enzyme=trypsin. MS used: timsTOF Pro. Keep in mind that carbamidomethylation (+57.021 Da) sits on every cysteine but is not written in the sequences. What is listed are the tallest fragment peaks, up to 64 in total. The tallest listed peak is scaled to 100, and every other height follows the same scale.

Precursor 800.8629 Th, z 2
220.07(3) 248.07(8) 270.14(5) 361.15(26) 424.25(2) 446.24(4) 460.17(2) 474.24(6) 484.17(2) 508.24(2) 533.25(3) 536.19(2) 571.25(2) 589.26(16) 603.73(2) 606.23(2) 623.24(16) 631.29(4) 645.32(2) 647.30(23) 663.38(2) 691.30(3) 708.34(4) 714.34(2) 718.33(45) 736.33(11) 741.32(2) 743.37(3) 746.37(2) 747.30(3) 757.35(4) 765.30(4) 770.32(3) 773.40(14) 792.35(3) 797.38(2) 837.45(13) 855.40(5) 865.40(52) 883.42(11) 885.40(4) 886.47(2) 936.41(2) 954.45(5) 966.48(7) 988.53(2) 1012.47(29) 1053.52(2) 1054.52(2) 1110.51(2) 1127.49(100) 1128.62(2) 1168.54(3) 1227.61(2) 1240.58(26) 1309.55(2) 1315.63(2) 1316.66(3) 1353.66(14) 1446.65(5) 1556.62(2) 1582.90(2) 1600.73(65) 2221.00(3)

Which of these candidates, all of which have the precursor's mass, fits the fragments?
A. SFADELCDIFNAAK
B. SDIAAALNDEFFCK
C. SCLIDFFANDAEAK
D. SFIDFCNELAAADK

Which one? C, SCLIDFFANDAEAK. Matching the b and y ions to the spectrum gives 2 for A, 1 for B, 15 for C and 2 for D.

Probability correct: 0.99
Fragment matches:
220.07 a(2)
248.07 b(2)
361.15 b(3)
446.24 a(4)
474.24 b(4)
533.25 y(5)
571.25 b(5)-H2O
589.26 b(5)
647.30 y(6)
718.33 y(7)
736.33 b(6)
757.35 y(13) 2+
792.35 p-NH3 2+
865.40 y(8)
954.45 b(8)
1012.47 y(9)
1127.49 y(10)
1240.58 y(11)
1353.66 y(12)
1600.73 p